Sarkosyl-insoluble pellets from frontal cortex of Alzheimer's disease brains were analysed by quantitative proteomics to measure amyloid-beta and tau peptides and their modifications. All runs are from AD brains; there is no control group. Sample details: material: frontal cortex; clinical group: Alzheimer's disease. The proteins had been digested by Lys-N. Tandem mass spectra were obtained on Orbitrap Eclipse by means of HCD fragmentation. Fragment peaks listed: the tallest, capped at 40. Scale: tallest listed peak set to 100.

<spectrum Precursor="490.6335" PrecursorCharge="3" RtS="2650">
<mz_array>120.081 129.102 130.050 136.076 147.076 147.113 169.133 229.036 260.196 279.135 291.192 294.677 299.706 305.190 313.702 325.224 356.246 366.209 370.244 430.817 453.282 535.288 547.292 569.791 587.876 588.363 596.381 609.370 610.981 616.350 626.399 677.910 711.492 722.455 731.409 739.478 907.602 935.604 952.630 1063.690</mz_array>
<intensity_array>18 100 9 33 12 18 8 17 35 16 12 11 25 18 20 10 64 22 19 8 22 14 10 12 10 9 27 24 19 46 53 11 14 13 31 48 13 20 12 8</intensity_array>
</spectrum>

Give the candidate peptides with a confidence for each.
KERVLIPVKQYP
Certainty: 99%
Competing matches: none

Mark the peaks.
136.076 (immonium Y); 279.135 (y2); 305.190 (b5-NH3^2); 313.702 (b5^2); 325.224 (int. PVK); 366.209 (y6^2); 370.244 (b6^2); 453.282 (int. PVKQ); 535.288 (y4); 587.876 (b10-NH3^2); 596.381 (b10^2); 609.370 (b5-NH3); 626.399 (b5); 677.910 (b11^2); 711.492 (a6); 722.455 (b6-NH3); 731.409 (y6); 739.478 (b6); 907.602 (a8); 935.604 (b8); 1063.690 (b9)

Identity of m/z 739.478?
m/z 739.478 is b6: the first 6 residues (KERVLI), charge 1+.

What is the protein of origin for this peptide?
KH domain-containing, RNA-binding, signal transduction-associated protein 1 (KHDRBS1, Q07666), residues 157 to 168.

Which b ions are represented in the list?
b5, b6, b8, b9, b10 and b11.